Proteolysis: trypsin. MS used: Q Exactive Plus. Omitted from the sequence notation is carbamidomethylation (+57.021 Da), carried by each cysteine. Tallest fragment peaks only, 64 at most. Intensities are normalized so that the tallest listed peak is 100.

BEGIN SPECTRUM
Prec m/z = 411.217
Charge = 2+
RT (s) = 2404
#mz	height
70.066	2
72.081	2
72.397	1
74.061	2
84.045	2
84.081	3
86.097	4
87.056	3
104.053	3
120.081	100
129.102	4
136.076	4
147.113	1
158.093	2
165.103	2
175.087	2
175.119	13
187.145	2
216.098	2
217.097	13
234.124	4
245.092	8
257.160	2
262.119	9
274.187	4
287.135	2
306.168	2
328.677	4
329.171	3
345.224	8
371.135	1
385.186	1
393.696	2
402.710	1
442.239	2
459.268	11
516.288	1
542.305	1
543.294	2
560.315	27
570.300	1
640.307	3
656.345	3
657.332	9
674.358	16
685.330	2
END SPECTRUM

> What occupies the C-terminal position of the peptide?
It is arginine (R).

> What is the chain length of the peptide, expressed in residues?
The peptide has 7 residues.

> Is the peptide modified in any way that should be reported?
No reportable modification.

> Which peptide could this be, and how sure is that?
FNTNAVR
ID confidence: 99%

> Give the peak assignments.
| m/z | ion |
|---|---|
| 120.081 | imm(F) |
| 560.315 | y5 |
| 674.358 | y6 |
| 175.119 | y1 |
| 459.268 | y4 |
| 657.332 | y6-NH3 |
| 262.119 | b2 |
| 345.224 | y3 |
| 245.092 | b2-NH3 |
| 274.187 | y2 |
| 234.124 | a2 |
| 328.677 | y6-H2O++ |
| 656.345 | y6-H2O |
| 87.056 | imm(N) |
| 329.171 | y6-NH3++ |
| 72.081 | imm(V) |
| 442.239 | y4-NH3 |
| 216.098 | int(NT) |
| 287.135 | int(TNA) |
| 158.093 | y1-NH3 |
| 543.294 | y5-NH3 |
| 74.061 | imm(T) |
| 257.160 | y2-NH3 |
| 542.305 | y5-H2O |

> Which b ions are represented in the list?
b2.